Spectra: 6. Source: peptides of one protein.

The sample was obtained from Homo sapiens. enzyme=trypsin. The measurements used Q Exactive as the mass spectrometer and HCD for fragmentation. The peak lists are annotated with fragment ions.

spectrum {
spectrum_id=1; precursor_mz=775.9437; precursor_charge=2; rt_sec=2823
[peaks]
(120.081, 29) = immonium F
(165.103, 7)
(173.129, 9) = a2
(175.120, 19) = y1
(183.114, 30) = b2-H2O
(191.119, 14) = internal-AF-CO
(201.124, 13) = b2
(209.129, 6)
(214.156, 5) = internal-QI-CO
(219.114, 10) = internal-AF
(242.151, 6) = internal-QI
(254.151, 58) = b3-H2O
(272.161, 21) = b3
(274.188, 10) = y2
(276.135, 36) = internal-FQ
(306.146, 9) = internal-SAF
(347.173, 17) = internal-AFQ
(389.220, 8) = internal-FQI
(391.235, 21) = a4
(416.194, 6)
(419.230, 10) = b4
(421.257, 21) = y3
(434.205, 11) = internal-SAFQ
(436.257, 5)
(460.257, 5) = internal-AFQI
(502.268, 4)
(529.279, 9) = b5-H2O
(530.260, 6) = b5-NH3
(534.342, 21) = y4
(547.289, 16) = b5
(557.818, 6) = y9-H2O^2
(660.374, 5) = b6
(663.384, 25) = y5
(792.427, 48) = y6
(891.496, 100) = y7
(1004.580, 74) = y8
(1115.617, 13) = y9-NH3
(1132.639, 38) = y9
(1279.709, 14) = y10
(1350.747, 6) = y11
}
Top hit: LSAFQIVEELFVR 0.99

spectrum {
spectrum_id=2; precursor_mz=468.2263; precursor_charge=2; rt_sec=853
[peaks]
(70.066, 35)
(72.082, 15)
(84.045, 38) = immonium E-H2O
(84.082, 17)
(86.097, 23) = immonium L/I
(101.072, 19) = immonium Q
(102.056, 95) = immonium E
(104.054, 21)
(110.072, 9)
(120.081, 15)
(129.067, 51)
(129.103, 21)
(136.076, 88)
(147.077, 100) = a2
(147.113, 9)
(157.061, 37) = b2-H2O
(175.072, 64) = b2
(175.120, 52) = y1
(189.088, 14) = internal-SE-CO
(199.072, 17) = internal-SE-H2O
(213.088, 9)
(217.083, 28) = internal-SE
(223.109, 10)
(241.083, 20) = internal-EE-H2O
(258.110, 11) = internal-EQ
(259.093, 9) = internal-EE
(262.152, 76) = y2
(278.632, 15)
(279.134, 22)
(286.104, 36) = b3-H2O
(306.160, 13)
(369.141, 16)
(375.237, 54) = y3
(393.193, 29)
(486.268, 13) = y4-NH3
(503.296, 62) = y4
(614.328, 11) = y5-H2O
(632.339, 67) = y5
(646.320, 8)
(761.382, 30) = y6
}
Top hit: SSEEQLSR 0.99

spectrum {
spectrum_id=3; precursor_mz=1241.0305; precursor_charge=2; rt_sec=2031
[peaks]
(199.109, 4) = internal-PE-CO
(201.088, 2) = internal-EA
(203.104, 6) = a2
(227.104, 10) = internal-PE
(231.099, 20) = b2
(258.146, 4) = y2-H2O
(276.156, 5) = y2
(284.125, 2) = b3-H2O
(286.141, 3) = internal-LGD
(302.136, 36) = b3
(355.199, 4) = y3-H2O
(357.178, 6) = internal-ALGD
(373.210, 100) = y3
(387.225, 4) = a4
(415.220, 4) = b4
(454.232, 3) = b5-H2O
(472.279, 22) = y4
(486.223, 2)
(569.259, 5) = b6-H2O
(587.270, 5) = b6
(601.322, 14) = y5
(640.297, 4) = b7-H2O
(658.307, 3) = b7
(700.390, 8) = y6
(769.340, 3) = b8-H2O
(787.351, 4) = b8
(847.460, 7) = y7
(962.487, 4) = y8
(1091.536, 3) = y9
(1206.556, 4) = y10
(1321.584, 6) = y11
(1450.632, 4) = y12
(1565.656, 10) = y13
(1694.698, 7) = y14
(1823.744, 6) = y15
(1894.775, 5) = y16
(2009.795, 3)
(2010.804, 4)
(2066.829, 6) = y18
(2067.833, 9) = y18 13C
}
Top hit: TEALGDAEEDEDDEDFVEVPEK 0.99

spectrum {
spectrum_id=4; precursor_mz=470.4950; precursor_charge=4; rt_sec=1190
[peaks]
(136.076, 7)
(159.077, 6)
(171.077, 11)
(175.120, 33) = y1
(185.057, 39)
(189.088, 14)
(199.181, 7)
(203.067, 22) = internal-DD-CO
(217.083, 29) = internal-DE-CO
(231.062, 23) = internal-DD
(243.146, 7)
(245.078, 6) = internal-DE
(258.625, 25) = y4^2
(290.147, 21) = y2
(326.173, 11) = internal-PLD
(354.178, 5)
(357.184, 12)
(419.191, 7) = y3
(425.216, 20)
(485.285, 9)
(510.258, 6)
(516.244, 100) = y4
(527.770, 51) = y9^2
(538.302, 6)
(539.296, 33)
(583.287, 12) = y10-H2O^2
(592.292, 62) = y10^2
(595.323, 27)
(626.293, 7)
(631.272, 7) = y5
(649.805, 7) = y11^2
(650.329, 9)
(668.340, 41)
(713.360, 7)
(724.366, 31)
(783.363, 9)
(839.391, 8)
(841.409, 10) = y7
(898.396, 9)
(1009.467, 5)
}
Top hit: IVPRDDEGRPLDPEDR 0.99

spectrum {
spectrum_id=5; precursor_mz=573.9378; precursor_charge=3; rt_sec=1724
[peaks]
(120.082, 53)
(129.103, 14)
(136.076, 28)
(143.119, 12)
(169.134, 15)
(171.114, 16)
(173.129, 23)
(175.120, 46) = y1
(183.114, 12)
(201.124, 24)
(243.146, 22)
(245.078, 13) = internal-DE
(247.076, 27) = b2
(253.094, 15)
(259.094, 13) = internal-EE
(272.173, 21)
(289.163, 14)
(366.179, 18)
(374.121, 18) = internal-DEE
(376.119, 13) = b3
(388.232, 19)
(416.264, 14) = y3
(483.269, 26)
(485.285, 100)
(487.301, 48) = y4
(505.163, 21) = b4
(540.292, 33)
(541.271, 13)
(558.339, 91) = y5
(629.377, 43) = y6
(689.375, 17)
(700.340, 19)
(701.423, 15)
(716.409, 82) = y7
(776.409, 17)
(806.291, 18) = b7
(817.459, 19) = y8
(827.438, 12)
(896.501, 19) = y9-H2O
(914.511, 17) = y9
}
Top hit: MDEEVSDPTSAAAQLR 0.99

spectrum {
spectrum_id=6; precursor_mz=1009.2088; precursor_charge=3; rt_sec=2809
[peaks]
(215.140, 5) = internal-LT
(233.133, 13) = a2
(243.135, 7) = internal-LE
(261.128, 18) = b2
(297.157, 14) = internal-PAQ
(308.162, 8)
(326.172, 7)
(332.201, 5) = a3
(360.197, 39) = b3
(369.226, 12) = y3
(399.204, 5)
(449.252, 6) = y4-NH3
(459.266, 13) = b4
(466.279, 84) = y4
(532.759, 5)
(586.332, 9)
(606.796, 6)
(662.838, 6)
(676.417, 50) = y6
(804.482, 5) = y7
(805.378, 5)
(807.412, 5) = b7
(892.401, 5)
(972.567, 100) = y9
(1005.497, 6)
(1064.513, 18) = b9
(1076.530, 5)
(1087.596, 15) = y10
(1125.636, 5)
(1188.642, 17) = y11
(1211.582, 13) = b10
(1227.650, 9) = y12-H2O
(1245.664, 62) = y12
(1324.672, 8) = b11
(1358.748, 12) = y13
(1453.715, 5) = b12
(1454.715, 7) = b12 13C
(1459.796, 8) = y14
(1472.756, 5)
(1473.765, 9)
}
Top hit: M[+15.9949]LVVSNFQEFLELTLGTDPAQPLPPPR 0.99

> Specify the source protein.
UV-stimulated scaffold protein A (UVSSA, Q2YD98).

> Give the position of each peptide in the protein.
SSEEQLSR (34-41), LSAFQIVEELFVR (59-71), MLVVSNFQEFLELTLGTDPAQPLPPPR (77-103), TEALGDAEEDEDDEDFVEVPEK (393-414), MDEEVSDPTSAAAQLR (450-465), IVPRDDEGRPLDPEDR (591-606).

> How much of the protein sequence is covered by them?
covered=102; length=709 residues; coverage=14%